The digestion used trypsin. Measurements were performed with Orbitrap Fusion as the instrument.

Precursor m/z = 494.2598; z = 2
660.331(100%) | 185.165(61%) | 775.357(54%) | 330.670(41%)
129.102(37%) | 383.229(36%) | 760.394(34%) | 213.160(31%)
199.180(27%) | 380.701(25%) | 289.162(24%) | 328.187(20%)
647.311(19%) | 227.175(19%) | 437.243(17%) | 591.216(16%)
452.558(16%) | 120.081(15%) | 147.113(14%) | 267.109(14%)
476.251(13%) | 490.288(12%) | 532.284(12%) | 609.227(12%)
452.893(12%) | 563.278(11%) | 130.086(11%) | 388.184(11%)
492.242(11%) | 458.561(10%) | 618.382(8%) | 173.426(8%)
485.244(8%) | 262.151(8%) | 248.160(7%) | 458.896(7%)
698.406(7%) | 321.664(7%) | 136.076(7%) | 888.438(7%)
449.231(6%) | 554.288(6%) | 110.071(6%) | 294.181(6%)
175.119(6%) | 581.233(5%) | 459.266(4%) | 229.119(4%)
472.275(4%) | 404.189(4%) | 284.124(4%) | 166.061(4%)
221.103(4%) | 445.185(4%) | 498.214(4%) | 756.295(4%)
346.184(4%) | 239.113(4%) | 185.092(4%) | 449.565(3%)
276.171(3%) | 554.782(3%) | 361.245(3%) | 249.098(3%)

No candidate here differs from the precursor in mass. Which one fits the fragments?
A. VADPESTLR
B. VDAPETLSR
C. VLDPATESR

Candidate C.

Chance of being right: 0.99
Fragment matches: y1 175.12 | y2 262.15 | y4 492.24 | y5 563.28 | y6 660.33 | y6^2+ 330.67 | y7 775.36 | y7^2+ 388.18 | y8 888.44 | b2 213.16 | b3 328.19 | y6-H2O^2+ 321.66 | a2 185.17 | internal LD 229.12 | internal DPA 284.12